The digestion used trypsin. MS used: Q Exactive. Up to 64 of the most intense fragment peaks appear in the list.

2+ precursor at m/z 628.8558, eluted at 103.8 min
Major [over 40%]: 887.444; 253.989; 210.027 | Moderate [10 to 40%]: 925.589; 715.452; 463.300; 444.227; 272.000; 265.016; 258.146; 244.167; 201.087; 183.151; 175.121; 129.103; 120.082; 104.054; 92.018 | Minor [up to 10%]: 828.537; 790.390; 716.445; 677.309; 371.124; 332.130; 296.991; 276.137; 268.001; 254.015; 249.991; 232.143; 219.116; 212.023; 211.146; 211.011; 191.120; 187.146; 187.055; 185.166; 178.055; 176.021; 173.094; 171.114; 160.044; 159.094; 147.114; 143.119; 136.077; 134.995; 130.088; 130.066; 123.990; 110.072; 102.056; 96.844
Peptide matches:
  EAMPISGILIGR | 99%
Bond coverage: 6 of 11
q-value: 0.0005
Observed mass: 1255.697 Da
Residues whose order the peaks leave open: E1-A2, S6-I10
Annotated peaks:
| m/z | ion |
|---|---|
| 175.121 | y1+ |
| 232.143 | y2+ |
| 715.452 | y7+ |
| 828.537 | y8+ |
| 925.589 | y9+ |
| 463.300 | y9++ |
| 201.087 | b2+ |
| 332.130 | b3+ |
| 102.056 | a1+ |
| 173.094 | a2+ |
| 258.146 | internal ISG |
| 104.054 | immonium M |